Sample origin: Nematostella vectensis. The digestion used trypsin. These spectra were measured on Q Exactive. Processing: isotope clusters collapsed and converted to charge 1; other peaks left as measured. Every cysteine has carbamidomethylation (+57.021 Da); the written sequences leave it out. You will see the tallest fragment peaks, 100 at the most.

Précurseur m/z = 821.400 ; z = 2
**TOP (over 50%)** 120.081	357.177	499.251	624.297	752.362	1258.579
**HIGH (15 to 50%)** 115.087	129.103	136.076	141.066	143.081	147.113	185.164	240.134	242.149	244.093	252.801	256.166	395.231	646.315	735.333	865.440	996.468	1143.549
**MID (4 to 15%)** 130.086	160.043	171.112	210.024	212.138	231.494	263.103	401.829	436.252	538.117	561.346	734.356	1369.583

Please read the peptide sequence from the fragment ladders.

The uncharged mass of the precursor at m/z 821.400 (2+) is 1640.785 Da.

Start at 19.018 (water plus a proton) and follow the y series from the C-terminus:
y1 147.113: +128.095 = K
y3 395.231: +248.118 = a gap that could be F + T
y ion 624.297: +229.066 = a gap that could be D + N
y ion 752.362: +128.065 = Q
y ion 865.440: +113.078 = L/I
y ion 1143.549: +278.109 = a gap that could be D + Y, or F + M
y ion 1258.579: +115.030 = D
What remains between the final y ion and the whole peptide (MH+)? 383.21 = a gap, not read here

With a proton (1.007) as the starting point, the b ladder from the N-terminus reads:
b ion 143.081: +142.074 = a gap consistent with A + A
b ion 256.166: +113.085 = L/I
b ion 499.251: +243.085 = a gap that could be D + Q, or E + N, or G + W
b ion 646.315: +147.064 = F

The complement of y 1258.579 lies 128.06 from b 256.166: Q
The complement of y 865.440 lies 131.04 from b 646.315: M

These steps get as far as (142.074 Da)LQDFMLQ(229.066 Da)(248.118 Da)K, leaving the gaps open. Mass does not tell L from I, so L stands for either.

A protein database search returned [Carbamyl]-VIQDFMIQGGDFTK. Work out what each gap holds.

142.074 Da is [Carbamyl]-V, whose residues add up to 142.074.
229.066 Da is GGD, whose residues add up to 229.070.
248.118 Da is FT, whose residues add up to 248.116.
The whole peptide comes to 1640.787 Da, against 1640.785 measured.

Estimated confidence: high
Fragment matches: 115.087 (a1+); 120.081 (imm F); 129.103 (y1-H2O+); 130.086 (y1-NH3+); 143.081 (b1+); 147.113 (y1+); 242.149 (int IQ); 244.093 (int QD); 256.166 (b2+); 263.103 (int DF); 357.177 (int IQD); 395.231 (y3+); 499.251 (b4+); 624.297 (y6+); 646.315 (b5+); 735.333 (y7-NH3+); 752.362 (y7+); 865.440 (y8+); 1143.549 (y10+); 1258.579 (y11+)